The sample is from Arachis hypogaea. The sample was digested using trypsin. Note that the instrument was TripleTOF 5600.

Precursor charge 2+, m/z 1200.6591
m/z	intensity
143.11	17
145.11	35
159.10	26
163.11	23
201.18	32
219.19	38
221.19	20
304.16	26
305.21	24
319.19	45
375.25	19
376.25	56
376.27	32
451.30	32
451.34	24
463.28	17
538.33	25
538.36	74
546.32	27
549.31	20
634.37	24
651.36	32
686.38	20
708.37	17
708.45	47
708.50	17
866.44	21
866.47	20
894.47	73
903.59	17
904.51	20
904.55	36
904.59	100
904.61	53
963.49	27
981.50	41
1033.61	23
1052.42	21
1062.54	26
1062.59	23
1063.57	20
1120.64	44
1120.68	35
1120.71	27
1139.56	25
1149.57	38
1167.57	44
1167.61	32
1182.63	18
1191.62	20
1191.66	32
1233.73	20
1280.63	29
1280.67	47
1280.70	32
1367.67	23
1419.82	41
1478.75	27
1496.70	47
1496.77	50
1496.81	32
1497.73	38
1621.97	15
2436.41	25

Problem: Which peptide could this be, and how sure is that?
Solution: [+304.2054]-ASTSGWSWISEPVGISK[+304.2054] 99%

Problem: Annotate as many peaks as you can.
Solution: 305.21 = cleaved tag; 376.25 = b1; 463.28 = b2; 538.36 = y2; 546.32 = b3-H2O; 651.36 = b4; 708.37 = b5; 708.45 = y4; 866.47 = y13-H2O 2+; 894.47 = b6; 904.59 = y6; 963.49 = b7-H2O; 981.50 = b7; 1033.61 = y7; 1120.64 = y8; 1149.57 = b8-H2O; 1167.57 = b8; 1191.66 = prec-H2O 2+; 1233.73 = y9; 1280.67 = b9; 1367.67 = b10; 1419.82 = y10; 1478.75 = b11-H2O; 1496.70 = b11

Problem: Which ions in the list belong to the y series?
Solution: y2, y4, y6, y7, y8, y9 and y10.